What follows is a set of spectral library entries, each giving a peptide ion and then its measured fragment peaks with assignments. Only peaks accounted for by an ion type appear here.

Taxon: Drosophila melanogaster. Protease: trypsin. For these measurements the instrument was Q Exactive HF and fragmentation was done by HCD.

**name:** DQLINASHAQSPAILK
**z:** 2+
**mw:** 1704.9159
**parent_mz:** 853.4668
m/e | Abund | Annotation
----- | ----- | -----
244.0939 | 1.000 | b2
260.1975 | 0.372 | y2
357.1798 | 0.941 | b3
618.8403 | 0.206 | y12++
675.3767 | 0.277 | y13++
756.4565 | 0.276 | y7
827.5055 | 0.293 | y8
964.5560 | 0.460 | y9
1051.5927 | 0.622 | y10
1122.6179 | 0.351 | y11
1236.6653 | 0.824 | y12
1333.6289 | 0.378 | b13
Certainty: confident

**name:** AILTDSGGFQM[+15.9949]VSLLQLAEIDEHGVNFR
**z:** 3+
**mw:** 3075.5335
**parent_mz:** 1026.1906
m/e | Abund | Annotation
----- | ----- | -----
215.1387 | 0.222 | internal LT
242.1503 | 0.104 | internal LQ
276.1366 | 0.073 | internal FQ
298.2125 | 0.308 | b3
304.1151 | 0.059 | internal TDS
312.1556 | 0.173 | internal LTD-H2O
314.1698 | 0.059 | internal LAE
322.1868 | 0.118 | y2
330.1664 | 0.125 | internal LTD
399.2588 | 0.157 | b4
436.2320 | 0.180 | y3
480.1933 | 0.080 | internal GFQM[+15.9949]
496.2784 | 0.086 | b5-H2O
592.3254 | 0.335 | y5
608.2921 | 0.096 | y10++
643.8157 | 0.067 | y11++
644.3172 | 0.077 | y11++ iso1
729.3781 | 0.415 | y6
820.9358 | 0.096 | y14++
858.4176 | 0.557 | y7
877.4564 | 0.082 | y15++
920.9876 | 0.265 | y16++
970.5090 | 0.124 | y17++
973.4550 | 0.578 | y8
1086.5338 | 0.429 | y9
1099.5568 | 0.120 | y19-NH3++
1181.6030 | 0.140 | y20++
1210.1021 | 0.119 | y21++
1210.6082 | 0.196 | y21++ iso1
1215.5803 | 0.591 | y10
1234.5797 | 0.142 | b23-NH3++
1238.6169 | 0.199 | y22++
1282.1287 | 0.232 | y23++
1286.6112 | 1.000 | y11
1305.5922 | 0.087 | b13-H2O
1339.6366 | 0.189 | y24++
1390.1669 | 0.210 | y25++
1399.7048 | 0.616 | y12
1510.7271 | 0.209 | y13-NH3
1527.7582 | 0.577 | y13
1640.8558 | 0.561 | y14
1753.9164 | 0.109 | y15
1840.9819 | 0.511 | y16
1940.0005 | 0.124 | y17
Certainty: confident

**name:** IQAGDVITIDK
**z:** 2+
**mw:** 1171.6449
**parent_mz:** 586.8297
m/e | Abund | Annotation
----- | ----- | -----
84.0814 | 0.059 | immonium K-NH3
86.0971 | 1.000 | immonium L/I
129.1025 | 0.063 | y1-H2O
130.0862 | 0.041 | y1-NH3
147.1128 | 0.086 | y1
172.1093 | 0.022 | internal QA-CO
200.1025 | 0.026 | internal QA
214.1557 | 0.047 | a2
225.1238 | 0.185 | b2-NH3
242.1502 | 0.405 | b2
244.0944 | 0.027 | internal AGD
262.1411 | 0.116 | y2
313.1868 | 0.058 | b3
343.1611 | 0.063 | internal AGDV
375.2237 | 0.066 | y3
476.2717 | 0.322 | y4
521.2809 | 0.171 | y10-H2O++
567.2830 | 0.035 | b6-NH3
589.3577 | 0.144 | y5
688.4279 | 0.111 | y6
803.4448 | 0.023 | y7
860.4708 | 0.199 | y8
931.5118 | 0.879 | y9
1042.5435 | 0.175 | y10-NH3
1059.5682 | 0.055 | y10
Certainty: confident